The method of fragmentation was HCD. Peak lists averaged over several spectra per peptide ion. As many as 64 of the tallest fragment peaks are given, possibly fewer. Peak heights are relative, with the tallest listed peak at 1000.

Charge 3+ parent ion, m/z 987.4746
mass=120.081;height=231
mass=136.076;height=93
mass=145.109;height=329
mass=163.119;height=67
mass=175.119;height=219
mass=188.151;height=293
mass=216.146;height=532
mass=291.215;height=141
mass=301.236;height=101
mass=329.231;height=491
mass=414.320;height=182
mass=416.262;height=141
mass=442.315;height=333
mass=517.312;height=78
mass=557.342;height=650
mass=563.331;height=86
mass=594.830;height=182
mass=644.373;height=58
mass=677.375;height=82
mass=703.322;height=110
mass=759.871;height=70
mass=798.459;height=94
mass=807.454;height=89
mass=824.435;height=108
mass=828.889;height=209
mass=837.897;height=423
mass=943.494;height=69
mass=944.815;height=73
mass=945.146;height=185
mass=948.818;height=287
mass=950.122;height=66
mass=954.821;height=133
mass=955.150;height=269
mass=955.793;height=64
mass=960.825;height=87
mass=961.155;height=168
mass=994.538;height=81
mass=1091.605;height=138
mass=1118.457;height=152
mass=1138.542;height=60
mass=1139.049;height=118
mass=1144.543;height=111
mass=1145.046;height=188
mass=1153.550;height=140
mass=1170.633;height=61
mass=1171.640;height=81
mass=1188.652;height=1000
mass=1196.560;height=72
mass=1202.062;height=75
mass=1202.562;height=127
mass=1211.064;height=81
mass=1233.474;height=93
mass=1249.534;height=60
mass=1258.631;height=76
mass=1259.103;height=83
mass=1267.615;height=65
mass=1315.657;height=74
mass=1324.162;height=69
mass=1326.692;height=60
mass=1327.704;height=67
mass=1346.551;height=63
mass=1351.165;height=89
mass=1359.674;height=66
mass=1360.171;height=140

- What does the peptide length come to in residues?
  Residue count: 25.

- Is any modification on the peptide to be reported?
  Yes. Present: an iTRAQ 4-plex tag on the N-terminus, carbamidomethylation on C9 and phosphorylation on S14.

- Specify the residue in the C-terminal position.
  R = arginine.

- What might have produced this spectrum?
  (itraq4)-ALLDSSENC(cam)DRLSS(ph)PPGLFGAFNIR 0.95

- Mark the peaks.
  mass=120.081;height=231 [imm F]
mass=136.076;height=93 [none]
mass=145.109;height=329 [tag ion]
mass=163.119;height=67 [none]
mass=175.119;height=219 [y1]
mass=188.151;height=293 [a1]
mass=216.146;height=532 [b1]
mass=291.215;height=141 [none]
mass=301.236;height=101 [a2]
mass=329.231;height=491 [b2]
mass=414.320;height=182 [a3]
mass=416.262;height=141 [none]
mass=442.315;height=333 [b3]
mass=517.312;height=78 [none]
mass=557.342;height=650 [b4]
mass=563.331;height=86 [none]
mass=594.830;height=182 [y11²⁺]
mass=644.373;height=58 [b5]
mass=677.375;height=82 [y6]
mass=703.322;height=110 [b11²⁺]
mass=759.871;height=70 [b12²⁺]
mass=798.459;height=94 [none]
mass=807.454;height=89 [y15-H3PO4²⁺]
mass=824.435;height=108 [y7]
mass=828.889;height=209 [none]
mass=837.897;height=423 [b14-H3PO4²⁺]
mass=943.494;height=69 [none]
mass=944.815;height=73 [none]
mass=945.146;height=185 [none]
mass=948.818;height=287 [none]
mass=950.122;height=66 [none]
mass=954.821;height=133 [prec-H3PO4³⁺]
mass=955.150;height=269 [prec-H3PO4³⁺+i]
mass=955.793;height=64 [none]
mass=960.825;height=87 [none]
mass=961.155;height=168 [none]
mass=994.538;height=81 [y9]
mass=1091.605;height=138 [y10]
mass=1118.457;height=152 [none]
mass=1138.542;height=60 [none]
mass=1139.049;height=118 [none]
mass=1144.543;height=111 [none]
mass=1145.046;height=188 [none]
mass=1153.550;height=140 [y21-H3PO4²⁺]
mass=1170.633;height=61 [none]
mass=1171.640;height=81 [none]
mass=1188.652;height=1000 [y11]
mass=1196.560;height=72 [none]
mass=1202.062;height=75 [none]
mass=1202.562;height=127 [none]
mass=1211.064;height=81 [y22-H3PO4²⁺]
mass=1233.474;height=93 [none]
mass=1249.534;height=60 [none]
mass=1258.631;height=76 [none]
mass=1259.103;height=83 [none]
mass=1267.615;height=65 [y23-H3PO4²⁺]
mass=1315.657;height=74 [none]
mass=1324.162;height=69 [y24-H3PO4²⁺]
mass=1326.692;height=60 [none]
mass=1327.704;height=67 [none]
mass=1346.551;height=63 [none]
mass=1351.165;height=89 [none]
mass=1359.674;height=66 [none]
mass=1360.171;height=140 [none]

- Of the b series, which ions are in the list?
  b1, b2, b3, b4, b5, b11 and b12.

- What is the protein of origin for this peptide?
  Regulation of nuclear pre-mRNA domain-containing protein 2 (Rprd2, Q6NXI6), residues 914 to 938.